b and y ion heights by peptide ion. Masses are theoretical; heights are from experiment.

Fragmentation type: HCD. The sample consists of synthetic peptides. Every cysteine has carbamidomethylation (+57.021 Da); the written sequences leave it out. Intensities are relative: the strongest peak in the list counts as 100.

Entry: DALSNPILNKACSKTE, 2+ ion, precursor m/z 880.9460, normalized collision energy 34
187.07 (100) <b2>
300.16 (99) <b3>
1260.66 (50) <y11>
630.83 (38) <y11 2+>
387.19 (37) <b4>
937.44 (31) <y8>
249.11 (30) <y2>
1050.52 (30) <y9>
695.30 (28) <y6>
624.27 (23) <y5>
377.20 (22) <y3>
823.40 (19) <y7>
464.24 (18) <y4>
501.23 (11) <b5>
731.37 (11) <y13 2+>
148.06 (10) <y1>
687.86 (9) <y12 2+>
807.42 (9) <b15 2+>
598.28 (8) <b6>
1163.61 (7) <y10>
711.37 (6) <b7>
1374.70 (5) <y12>
525.77 (4) <y9 2+>
787.91 (4) <y14 2+>
1137.63 (4) <b11>
649.33 (3) <b12 2+>
1297.66 (2) <b12>
1461.74 (2) <y13>

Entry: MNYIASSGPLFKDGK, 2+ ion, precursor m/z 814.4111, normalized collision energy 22
1106.58 (100) <y11>
409.15 (75) <b3>
1035.55 (62) <y10>
691.87 (44) <y13 2+>
204.13 (30) <y2>
1219.67 (28) <y12>
246.09 (27) <b2>
522.24 (27) <b4>
1424.69 (27) <b13>
861.48 (25) <y8>
447.26 (24) <y4>
319.16 (19) <y3>
948.51 (19) <y9>
804.46 (15) <y7>
1382.73 (12) <y13>
610.34 (11) <y12 2+>
748.89 (11) <y14 2+>
593.28 (10) <b5>
147.11 (8) <y1>
594.32 (8) <y5>

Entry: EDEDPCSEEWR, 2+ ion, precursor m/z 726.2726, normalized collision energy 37
963.40 (100) <y7>
706.32 (36) <y5>
361.20 (34) <y2>
866.35 (34) <y6>
245.08 (23) <b2>
175.12 (18) <y1>
482.20 (17) <y7 2+>
490.24 (14) <y3>
619.28 (9) <y4>
1078.43 (5) <y8>
1207.47 (3) <y9>

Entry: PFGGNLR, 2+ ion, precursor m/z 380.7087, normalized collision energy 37
663.36 (100) <y6>
516.29 (96) <y5>
175.12 (55) <y1>
245.13 (11) <b2>
288.20 (8) <y2>
459.27 (8) <y4>
402.25 (1) <y3>

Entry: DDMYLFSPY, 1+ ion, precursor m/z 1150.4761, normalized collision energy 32
362.10 (100) <b3>
279.13 (81) <y2>
525.16 (49) <b4>
366.17 (20) <y3>
638.25 (17) <b5>
231.06 (10) <b2>
182.08 (3) <y1>
785.32 (3) <b6>
872.35 (1) <b7>

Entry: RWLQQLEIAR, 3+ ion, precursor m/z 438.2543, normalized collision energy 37
488.28 (100) <y4>
456.27 (86) <b3>
584.33 (74) <b4>
601.37 (64) <y5>
359.24 (62) <y3>
175.12 (58) <y1>
712.39 (44) <b5>
246.16 (30) <y2>
343.19 (25) <b2>
729.43 (14) <y6>
292.67 (6) <b4 2+>
356.70 (2) <b5 2+>
825.47 (2) <b6>
954.52 (1) <b7>

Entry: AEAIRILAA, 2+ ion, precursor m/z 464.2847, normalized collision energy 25
727.48 (100) <y7>
201.09 (46) <b2>
767.48 (44) <b7>
161.09 (27) <y2>
656.45 (20) <y6>
654.39 (19) <b6>
838.51 (15) <b8>
543.36 (13) <y5>
272.12 (11) <b3>
384.24 (7) <b7 2+>
419.76 (7) <b8 2+>
541.31 (7) <b5>
327.70 (6) <b6 2+>
856.53 (4) <y8>
274.18 (2) <y3>
364.24 (2) <y7 2+>
271.16 (1) <b5 2+>
385.21 (1) <b4>

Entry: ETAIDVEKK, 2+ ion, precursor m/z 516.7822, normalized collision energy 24
618.35 (100) <y5>
802.47 (79) <y7>
731.43 (50) <y6>
503.32 (38) <y4>
452.26 (34) <y8 2+>
147.11 (29) <y1>
275.21 (29) <y2>
401.74 (29) <y7 2+>
231.10 (28) <b2>
302.13 (21) <b3>
366.22 (14) <y6 2+>
404.25 (14) <y3>
886.45 (12) <b8>
415.22 (5) <b4>
530.25 (3) <b5>
629.31 (3) <b6>

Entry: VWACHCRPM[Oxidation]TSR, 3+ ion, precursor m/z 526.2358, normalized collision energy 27
646.28 (100) <y10 2+>
739.32 (21) <y11 2+>
610.76 (19) <y9 2+>
286.15 (16) <b2>
530.74 (9) <y8 2+>
462.21 (6) <y7 2+>
357.19 (3) <b3>
485.71 (2) <b7 2+>
382.20 (1) <y6 2+>
607.29 (1) <y5>

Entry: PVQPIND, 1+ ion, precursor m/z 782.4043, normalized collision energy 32
325.19 (100) <b3>
458.22 (92) <y4>
248.09 (47) <y2>
197.13 (37) <b2>
422.24 (14) <b4>
586.28 (9) <y5>
361.17 (8) <y3>
535.32 (7) <b5>
649.37 (3) <b6>

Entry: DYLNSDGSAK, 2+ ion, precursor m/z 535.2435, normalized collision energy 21
791.39 (100) <y8>
678.31 (97) <y7>
279.10 (80) <b2>
392.18 (27) <b3>
564.26 (25) <y6>
396.20 (20) <y8 2+>
506.22 (6) <b4>
477.23 (5) <y5>
477.73 (5) <y9 2+>
362.20 (4) <y4>
147.11 (2) <y1>
218.15 (2) <y2>
593.26 (2) <b5>
305.18 (1) <y3>